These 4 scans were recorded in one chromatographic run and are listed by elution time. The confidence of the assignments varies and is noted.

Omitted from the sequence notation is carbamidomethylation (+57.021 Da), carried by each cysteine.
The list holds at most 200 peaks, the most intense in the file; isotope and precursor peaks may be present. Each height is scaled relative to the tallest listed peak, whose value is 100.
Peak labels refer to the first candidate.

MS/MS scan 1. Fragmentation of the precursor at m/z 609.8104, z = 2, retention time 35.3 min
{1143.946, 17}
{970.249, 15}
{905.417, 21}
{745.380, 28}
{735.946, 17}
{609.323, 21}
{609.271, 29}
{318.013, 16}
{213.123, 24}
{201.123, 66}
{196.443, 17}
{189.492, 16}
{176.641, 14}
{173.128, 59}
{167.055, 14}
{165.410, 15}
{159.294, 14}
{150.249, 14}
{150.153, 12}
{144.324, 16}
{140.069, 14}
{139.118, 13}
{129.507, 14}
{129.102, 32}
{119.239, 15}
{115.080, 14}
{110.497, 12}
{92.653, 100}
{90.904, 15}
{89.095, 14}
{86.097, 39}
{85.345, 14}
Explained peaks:
  745.380 y7
  905.417 y8
  201.123 b2
  173.128 a2
  86.097 imm. L/I
Candidate: TVLCGSVTPER
Posterior probability: 90%

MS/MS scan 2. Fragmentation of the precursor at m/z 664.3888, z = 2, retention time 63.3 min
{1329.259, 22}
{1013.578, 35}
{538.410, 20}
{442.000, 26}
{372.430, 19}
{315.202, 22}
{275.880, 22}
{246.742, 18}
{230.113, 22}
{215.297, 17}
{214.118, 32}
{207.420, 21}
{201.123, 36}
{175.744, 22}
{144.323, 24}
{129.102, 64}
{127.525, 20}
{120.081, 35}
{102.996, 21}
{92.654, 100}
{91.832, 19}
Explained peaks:
  315.202 b3
  1013.578 b10
  129.102 y1-H2O
  120.081 imm. F
Candidate: SKVPGFVNAIAPK
Posterior probability: 60%
Competing matches: something unlisted, 40%

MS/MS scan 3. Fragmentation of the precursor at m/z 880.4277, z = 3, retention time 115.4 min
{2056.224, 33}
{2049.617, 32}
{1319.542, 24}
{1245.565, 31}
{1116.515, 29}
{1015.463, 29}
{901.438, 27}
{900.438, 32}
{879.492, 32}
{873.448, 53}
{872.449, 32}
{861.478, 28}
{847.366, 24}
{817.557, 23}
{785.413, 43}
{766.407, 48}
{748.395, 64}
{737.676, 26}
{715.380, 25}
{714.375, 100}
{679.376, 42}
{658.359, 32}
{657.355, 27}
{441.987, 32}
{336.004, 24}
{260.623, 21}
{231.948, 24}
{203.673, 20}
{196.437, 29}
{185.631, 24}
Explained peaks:
  657.355 y6
  714.375 y7
  785.413 y8
  900.438 y9
  1015.463 y10
  1116.515 y11
  1245.565 y12
  679.376 b6
  766.407 b7
  748.395 b7-H2O
  861.478 b8-H2O
  715.380 y7 iso1
  901.438 y9 iso1
Candidate: HTVEVLSLLSDEAETDDAGPGENLK
Posterior probability: 90%

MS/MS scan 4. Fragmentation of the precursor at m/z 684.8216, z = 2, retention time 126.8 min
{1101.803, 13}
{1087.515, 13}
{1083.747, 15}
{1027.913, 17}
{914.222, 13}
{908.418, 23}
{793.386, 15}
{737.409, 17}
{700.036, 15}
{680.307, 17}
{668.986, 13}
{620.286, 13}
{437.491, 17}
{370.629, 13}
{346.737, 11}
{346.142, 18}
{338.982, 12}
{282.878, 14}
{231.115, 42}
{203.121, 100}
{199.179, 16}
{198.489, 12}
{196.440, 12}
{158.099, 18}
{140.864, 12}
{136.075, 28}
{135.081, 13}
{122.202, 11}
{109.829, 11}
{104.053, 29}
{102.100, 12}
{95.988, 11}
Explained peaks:
  680.307 y5
  793.386 y6
  908.418 y7
  231.115 b2
  203.121 a2
  346.142 internal MVD
  104.053 imm. M
Candidate: MVMVDLLCEMK
Posterior probability: 90%

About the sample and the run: Sample organism: Sparus aurata. The sample: material: skin mucus; treatment: hypoxia. The enzyme used for digestion was trypsin. Instrument used: Q Exactive.